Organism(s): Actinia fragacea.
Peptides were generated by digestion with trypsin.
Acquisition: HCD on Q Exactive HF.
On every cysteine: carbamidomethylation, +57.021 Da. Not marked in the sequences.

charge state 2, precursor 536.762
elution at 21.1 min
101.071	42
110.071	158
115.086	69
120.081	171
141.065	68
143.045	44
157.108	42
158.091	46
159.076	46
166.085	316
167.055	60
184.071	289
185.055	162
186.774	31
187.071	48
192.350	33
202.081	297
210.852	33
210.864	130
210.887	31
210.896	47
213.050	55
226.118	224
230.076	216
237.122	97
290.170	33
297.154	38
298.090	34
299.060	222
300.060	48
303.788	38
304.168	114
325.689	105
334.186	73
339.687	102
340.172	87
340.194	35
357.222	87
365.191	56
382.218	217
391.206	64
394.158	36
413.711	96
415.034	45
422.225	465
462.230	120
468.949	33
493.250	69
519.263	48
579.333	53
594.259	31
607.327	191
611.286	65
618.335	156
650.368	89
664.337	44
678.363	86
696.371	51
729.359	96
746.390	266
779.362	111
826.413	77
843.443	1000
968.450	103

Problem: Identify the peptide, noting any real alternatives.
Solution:
#1 NDPQRPQAF - 99%

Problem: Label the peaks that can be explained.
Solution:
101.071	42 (imm Q)
110.071	158 (none)
115.086	69 (none)
120.081	171 (imm F)
141.065	68 (none)
143.045	44 (none)
157.108	42 (none)
158.091	46 (none)
159.076	46 (none)
166.085	316 (y(1)+)
167.055	60 (none)
184.071	289 (none)
185.055	162 (none)
186.774	31 (none)
187.071	48 (none)
192.350	33 (none)
202.081	297 (a(2)+)
210.852	33 (none)
210.864	130 (none)
210.887	31 (none)
210.896	47 (none)
213.050	55 (b(2)-NH3+)
226.118	224 (int. PQ)
230.076	216 (b(2)+)
237.122	97 (y(2)+)
290.170	33 (none)
297.154	38 (int. PQA)
298.090	34 (none)
299.060	222 (none)
300.060	48 (none)
303.788	38 (none)
304.168	114 (none)
325.689	105 (none)
334.186	73 (none)
339.687	102 (none)
340.172	87 (none)
340.194	35 (none)
357.222	87 (none)
365.191	56 (none)
382.218	217 (int. PQR)
391.206	64 (none)
394.158	36 (none)
413.711	96 (y(7)-NH3++)
415.034	45 (none)
422.225	465 (y(7)++)
462.230	120 (y(4)+)
468.949	33 (none)
493.250	69 (none)
519.263	48 (none)
579.333	53 (none)
594.259	31 (b(5)-NH3+)
607.327	191 (int. PQRPQ)
611.286	65 (b(5)+)
618.335	156 (y(5)+)
650.368	89 (none)
664.337	44 (none)
678.363	86 (int. PQRPQA)
696.371	51 (none)
729.359	96 (y(6)-NH3+)
746.390	266 (y(6)+)
779.362	111 (none)
826.413	77 (y(7)-NH3+)
843.443	1000 (y(7)+)
968.450	103 (none)

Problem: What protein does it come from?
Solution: Peptidyl-glycine alpha-amidating monooxygenase B-like isoform X1 (LOC116290559, A0A6P8HEP5, Actinia tenebrosa), residues 261 to 269.

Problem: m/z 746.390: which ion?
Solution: m/z 746.390 = y(6)+; the last 6 residues (QRPQAF), charge 1+.

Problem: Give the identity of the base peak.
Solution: m/z 843.443 is assigned as y(7)+, that is, the last 7 residues (PQRPQAF), charge 1+.